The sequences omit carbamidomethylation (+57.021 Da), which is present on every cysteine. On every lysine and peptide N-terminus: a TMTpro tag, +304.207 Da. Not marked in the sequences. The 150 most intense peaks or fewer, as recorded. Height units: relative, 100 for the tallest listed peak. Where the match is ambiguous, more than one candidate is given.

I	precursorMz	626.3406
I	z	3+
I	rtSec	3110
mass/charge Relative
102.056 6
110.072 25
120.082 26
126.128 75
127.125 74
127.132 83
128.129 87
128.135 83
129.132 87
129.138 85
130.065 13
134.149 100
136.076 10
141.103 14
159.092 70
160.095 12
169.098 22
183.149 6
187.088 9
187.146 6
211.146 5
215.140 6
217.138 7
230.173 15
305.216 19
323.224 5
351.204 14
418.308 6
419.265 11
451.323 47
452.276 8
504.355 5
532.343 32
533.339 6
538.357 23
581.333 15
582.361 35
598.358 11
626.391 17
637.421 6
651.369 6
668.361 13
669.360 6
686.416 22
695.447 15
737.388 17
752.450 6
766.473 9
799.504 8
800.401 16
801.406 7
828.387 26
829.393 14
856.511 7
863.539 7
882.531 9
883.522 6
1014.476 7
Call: FESCWPALMK - 0.99
Mass error: +6.8 ppm
Cleavages seen: 9 of 9
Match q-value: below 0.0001
Protein match: Intraflagellar transport protein 22 homolog (Ift22, Q9DAI2)
Position in protein: 70-79
Neutral mass: 1876.000 Da
Order not fixed by the main ion series: none
Labelled peaks:
451.323: y1 +K
582.361: y2 +M
695.447: y3 +L
766.473: y4 +A
863.539: y5 +P
452.276: b1 +F
581.333: b2 +E
668.361: b3 +S
828.387: b4 +C
1014.476: b5 +W
800.401: a4
141.103: PA-CO internal
169.098: PA internal
102.056: imm(E)
120.082: imm(F)
159.092: imm(W)
305.216: cleaved tag
126.128: reporter
127.125: reporter
127.132: reporter
128.129: reporter
128.135: reporter
129.132: reporter
129.138: reporter
134.149: reporter
160.095: imm(W) iso1
669.360: b3 iso1
801.406: a4 iso1
829.393: b4 iso1

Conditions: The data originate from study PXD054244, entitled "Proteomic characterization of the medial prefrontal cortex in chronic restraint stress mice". organism=Mus musculus. Conditions of this sample: material: medial prefrontal cortex. The digesting enzyme was trypsin. Analysis was carried out on Orbitrap Fusion Lumos.